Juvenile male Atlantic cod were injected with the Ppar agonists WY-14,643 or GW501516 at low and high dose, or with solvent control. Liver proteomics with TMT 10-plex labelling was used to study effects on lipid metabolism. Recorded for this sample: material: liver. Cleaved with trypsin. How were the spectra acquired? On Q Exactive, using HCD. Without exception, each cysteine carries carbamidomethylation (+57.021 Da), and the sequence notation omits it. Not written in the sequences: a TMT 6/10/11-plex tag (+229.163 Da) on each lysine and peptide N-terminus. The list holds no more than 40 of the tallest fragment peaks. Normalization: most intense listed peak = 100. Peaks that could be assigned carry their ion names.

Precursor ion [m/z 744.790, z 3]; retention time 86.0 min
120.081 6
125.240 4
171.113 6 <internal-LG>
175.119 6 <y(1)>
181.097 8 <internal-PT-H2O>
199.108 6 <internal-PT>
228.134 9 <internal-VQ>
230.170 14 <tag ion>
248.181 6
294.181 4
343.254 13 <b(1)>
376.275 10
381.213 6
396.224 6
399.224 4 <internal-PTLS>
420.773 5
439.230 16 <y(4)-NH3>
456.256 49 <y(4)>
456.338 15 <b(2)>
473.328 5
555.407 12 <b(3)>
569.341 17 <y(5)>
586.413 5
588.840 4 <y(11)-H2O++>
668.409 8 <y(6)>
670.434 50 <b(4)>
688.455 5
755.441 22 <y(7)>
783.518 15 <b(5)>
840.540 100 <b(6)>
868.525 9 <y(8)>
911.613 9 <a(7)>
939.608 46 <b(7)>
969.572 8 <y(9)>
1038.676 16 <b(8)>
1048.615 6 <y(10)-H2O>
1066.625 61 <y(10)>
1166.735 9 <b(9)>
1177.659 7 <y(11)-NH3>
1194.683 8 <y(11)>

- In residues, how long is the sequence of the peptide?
  19 residues.

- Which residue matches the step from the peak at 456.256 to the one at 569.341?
  Observed 113.085, residue mass 113.084, matched to leucine or isoleucine (L/I).

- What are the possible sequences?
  {"LIVDLGVVQPTLSVLPPSR": "99%"}

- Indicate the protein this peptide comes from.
  Ig-like domain-containing protein (A0A8C5BA37), residues 143 to 161 (shared; other genes: 5).

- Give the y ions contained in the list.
  y1, y4, y5, y6, y7, y8, y9, y10 and y11.